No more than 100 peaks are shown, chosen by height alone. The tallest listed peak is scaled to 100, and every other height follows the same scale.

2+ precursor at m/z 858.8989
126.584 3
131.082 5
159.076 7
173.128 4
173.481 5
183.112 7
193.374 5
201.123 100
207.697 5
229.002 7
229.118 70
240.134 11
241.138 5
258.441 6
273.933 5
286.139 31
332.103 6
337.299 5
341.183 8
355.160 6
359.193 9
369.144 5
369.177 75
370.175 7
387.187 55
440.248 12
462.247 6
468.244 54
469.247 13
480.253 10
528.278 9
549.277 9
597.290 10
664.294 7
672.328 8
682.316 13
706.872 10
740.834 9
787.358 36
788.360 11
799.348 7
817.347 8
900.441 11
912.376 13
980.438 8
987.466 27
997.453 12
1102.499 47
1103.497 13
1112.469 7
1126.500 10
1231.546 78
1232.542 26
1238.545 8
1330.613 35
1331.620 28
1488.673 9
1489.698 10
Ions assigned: y(5) 528.278; y(7) +SG 672.328; y(8) +D 787.358; y(9) +I 900.441; y(10) +S 987.466; y(11) +D 1102.499; y(12) +E 1231.546; y(13) +V 1330.613; y(15) +GT 1488.673; b(2) +DL 229.118; b(3) +G 286.139; b(4) +T 387.187; b(8) 817.347; b(4)-18 369.177; b(5)-18 468.244; b(6)-18 597.290; b(8)-18 799.348; b(15)-18^2 740.834; a(2) 201.123; a(4) 359.193; internal GT-28 131.082; internal GT 159.076; b(5)-18 M+1 469.247; y(8) M+1 788.360; y(11) M+1 1103.497; y(12) M+1 1232.542; y(13) M+1 1331.620
Match: DLGTVEDSIDSGHATIS 99%
Theoretical neutral mass: 1715.7850 Da
Mass error: -1.0 ppm
Bond coverage: 10 of 16
Protein: Serine/threonine-protein kinase PLK4 (PLK4, O00444)
Protein positions: 275-291
Neutral mass: 1715.783 Da

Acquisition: Sampled organism(s): Homo sapiens. Precursors were fragmented using HCD.